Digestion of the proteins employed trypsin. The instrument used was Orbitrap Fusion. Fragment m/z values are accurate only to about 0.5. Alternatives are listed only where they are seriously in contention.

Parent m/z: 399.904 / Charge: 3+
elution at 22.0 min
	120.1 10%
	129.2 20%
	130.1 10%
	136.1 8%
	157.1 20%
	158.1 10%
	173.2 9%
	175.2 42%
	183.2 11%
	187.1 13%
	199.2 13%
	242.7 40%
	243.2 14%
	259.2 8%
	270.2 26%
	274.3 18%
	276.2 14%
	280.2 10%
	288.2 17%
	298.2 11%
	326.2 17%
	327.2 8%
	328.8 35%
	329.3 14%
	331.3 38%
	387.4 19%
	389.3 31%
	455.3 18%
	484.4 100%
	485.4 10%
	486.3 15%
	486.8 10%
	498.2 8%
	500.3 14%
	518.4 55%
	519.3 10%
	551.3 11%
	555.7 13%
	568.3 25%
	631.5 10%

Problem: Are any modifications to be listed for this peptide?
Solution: No, none.

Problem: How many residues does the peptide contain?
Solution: 10 residues in total.

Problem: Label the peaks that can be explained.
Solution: 175.2 y1, 331.3 y2, 328.8 y5++, 486.3 y8++, 199.2 a2

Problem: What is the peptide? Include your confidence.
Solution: IISLDPIDRR
Confidence in the match: firm

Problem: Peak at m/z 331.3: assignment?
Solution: The signal at m/z 331.3 is annotated y2: the last 2 residues (RR), charge 1+.

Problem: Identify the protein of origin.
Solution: Aspartate carbamoyltransferase catalytic subunit (pyrB, A9A2Q5), residues 30 to 39.